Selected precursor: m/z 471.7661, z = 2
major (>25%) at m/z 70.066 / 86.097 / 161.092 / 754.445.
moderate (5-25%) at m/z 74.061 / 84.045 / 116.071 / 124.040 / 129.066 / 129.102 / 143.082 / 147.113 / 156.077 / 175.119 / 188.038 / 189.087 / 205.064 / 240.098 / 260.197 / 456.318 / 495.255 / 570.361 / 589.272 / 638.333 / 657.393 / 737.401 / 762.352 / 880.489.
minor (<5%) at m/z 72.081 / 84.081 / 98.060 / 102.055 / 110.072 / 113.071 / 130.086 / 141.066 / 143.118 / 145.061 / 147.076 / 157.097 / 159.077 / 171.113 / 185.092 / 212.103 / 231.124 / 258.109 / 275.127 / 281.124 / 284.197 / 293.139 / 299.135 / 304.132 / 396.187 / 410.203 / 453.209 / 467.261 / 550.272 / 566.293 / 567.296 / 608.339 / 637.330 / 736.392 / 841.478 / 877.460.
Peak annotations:
* 147.113 = y1+
* 260.197 = y2+
* 456.318 = y4+
* 570.361 = y5+
* 657.393 = y6+
* 754.445 = y7+
* 841.478 = y8+
* 189.087 = b2+
* 129.102 = y1-H2O+
* 130.086 = y1-NH3+
* 74.061 = a1+
* 161.092 = a2+
* 157.097 = int. SP-CO
* 185.092 = int. SP
* 212.103 = int. NP
* 281.124 = int. PSN-H2O
* 299.135 = int. PSN
* 396.187 = int. PSNP
* 495.255 = int. PSNPV
* 608.339 = int. PSNPVL
* 70.066 = P immonium
* 72.081 = V immonium
* 84.081 = K-NH3 immonium
* 86.097 = L/I immonium
Best hit: TSPSNPVLK
Confidence: 99%
Could also be: none
Modifications: none
Calculated mass: 941.5182 Da
Mass error: -0.6 ppm
Share of listed intensity explained: 60%
Bonds covered: 7 of 8
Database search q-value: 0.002
Taxon: Nitrososphaera viennensis
Peptide ends: one end was not made by the enzyme
Residues whose order the peaks leave open: P6-V7

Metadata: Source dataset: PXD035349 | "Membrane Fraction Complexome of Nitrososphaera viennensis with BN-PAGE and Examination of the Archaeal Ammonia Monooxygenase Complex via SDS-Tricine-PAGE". This one is from Nitrososphaera viennensis EN76. The proteins were cleaved with trypsin. The measurements were made on Q Exactive HF. Fragment peaks have been charge-reduced to 1+ wherever their charge could be determined.